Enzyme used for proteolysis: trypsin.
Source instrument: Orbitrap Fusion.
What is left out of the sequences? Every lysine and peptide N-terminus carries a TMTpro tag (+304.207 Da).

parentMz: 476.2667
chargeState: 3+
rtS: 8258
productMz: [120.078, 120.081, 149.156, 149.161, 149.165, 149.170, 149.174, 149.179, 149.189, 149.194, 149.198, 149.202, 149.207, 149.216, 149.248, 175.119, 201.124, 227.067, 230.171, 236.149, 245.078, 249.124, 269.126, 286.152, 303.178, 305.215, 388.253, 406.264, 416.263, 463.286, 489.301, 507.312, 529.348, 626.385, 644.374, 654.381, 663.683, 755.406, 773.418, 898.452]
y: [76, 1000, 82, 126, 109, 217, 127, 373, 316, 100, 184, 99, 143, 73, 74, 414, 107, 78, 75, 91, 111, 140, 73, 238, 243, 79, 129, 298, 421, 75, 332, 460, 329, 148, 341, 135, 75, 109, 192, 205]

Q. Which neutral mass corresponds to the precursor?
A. Neutral mass: 1425.778 Da; formula: (m/z − 1.00728) × 3.

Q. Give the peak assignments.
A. 175.119 y1, 303.178 y2, 416.263 y3, 529.348 y4, 644.374 y5, 773.418 y6, 406.264 b1, 507.312 b2, 654.381 b3, 898.452 b5, 286.152 y2-NH3, 755.406 y6-H2O, 489.301 b2-H2O, 626.385 a3, 227.067 internal ED-H2O, 245.078 internal ED, 249.124 internal TF, 120.081 F immonium, 305.215 intact tag

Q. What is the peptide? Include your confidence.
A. TTFEDLIQR (confidence 99%)

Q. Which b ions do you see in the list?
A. b1, b2, b3 and b5.

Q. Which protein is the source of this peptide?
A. Protein transport protein Sec31A (Sec31a, Q3UPL0), residues 1131 to 1139.

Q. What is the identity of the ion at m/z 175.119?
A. mz=175.119; ion=y1; description=the last residue (R), charge 1+

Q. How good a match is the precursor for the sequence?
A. With a calculated m/z of 476.2669, the error comes to -0.4 ppm.